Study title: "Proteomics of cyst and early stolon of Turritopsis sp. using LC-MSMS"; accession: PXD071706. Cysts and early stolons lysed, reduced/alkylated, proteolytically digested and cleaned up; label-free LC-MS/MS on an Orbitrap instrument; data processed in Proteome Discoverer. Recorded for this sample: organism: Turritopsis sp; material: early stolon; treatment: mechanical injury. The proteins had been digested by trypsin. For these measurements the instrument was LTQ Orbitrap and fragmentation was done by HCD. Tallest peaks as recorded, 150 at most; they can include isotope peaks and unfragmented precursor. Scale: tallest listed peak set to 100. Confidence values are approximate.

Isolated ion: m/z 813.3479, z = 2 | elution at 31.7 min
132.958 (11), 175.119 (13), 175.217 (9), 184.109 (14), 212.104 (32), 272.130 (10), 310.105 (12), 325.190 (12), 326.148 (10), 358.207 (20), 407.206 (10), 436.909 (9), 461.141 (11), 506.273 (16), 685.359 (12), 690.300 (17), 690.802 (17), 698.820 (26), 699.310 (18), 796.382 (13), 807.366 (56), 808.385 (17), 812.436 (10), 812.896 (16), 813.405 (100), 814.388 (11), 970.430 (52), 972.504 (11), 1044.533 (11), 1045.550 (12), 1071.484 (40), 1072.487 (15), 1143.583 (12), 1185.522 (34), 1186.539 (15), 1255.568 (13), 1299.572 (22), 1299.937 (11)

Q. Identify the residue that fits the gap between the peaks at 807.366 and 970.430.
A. Gap of 163.064 observed, consistent with residue mass 163.063 for tyrosine (Y).

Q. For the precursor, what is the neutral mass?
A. Using (m/z − 1.00728) × 2, the mass is 1624.681 Da.

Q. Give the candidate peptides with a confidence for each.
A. DNPNNTYGEDVTMR 0.99

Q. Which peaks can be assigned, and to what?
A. 175.119 [y1]; 407.206 [y3]; 506.273 [y4]; 807.366 [y7]; 970.430 [y8]; 1071.484 [y9]; 1185.522 [y10]; 1299.572 [y11]; 698.820 [y12^2]; 690.300 [y12-17^2]; 310.105 [b3-17]; 184.109 [NP-28 internal]; 212.104 [NP internal]; 326.148 [NPN internal]; 690.802 [y12-17^2 isotope]; 1072.487 [y9 isotope]

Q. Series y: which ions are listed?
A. y1, y3, y4, y7, y8, y9, y10, y11 and y12.